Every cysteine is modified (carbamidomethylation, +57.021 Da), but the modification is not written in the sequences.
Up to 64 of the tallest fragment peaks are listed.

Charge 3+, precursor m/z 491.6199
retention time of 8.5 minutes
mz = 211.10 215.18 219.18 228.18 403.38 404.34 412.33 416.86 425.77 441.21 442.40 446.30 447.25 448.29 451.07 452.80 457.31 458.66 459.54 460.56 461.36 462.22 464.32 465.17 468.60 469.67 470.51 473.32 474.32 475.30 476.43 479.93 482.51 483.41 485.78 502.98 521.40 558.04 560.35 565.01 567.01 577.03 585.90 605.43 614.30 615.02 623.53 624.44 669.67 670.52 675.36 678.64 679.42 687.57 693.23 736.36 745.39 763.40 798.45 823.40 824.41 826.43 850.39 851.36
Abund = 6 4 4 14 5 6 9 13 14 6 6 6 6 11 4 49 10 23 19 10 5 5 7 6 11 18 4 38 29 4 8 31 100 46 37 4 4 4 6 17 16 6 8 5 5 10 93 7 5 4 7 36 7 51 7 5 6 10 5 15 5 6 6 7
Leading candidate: VQIKSNKDKEGKV 0.99
Modified residues: none
Molecular formula: C63H113N19O21
Calculated monoisotopic mass: 1471.8358 Da
Mass error: +1.4 ppm
Matched intensity: 38%
Cleavages seen: 9 of 12
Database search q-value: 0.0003
Taxon: Homo sapiens
Observed mass: 1471.838 Da
Termini: one end was not made by the enzyme
Stretches of unproven order: S5-K7, G11-K12
Annotated peaks: 211.10 = b2-NH3; 228.18 = b2; 448.29 = b8-H2O++; 452.80 = b12+++; 457.31 = b8++; 485.78 = precursor-H2O+++; 502.98 = y9++; 521.40 = b9++; 560.35 = y5; 567.01 = y10++; 585.90 = b10++; 623.53 = y11++; 675.36 = y6; 678.64 = b12++; 687.57 = y12++; 798.45 = b7

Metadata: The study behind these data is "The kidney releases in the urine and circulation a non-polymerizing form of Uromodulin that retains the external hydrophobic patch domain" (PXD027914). Derived from Homo sapiens. Sample conditions: method: Orbitrap Fusion Lumos, chymotrypsin digest, CID. The enzyme used for digestion was chymotrypsin. Fragmentation: CID. MS2 resolution: low (0.5 m/z tolerance).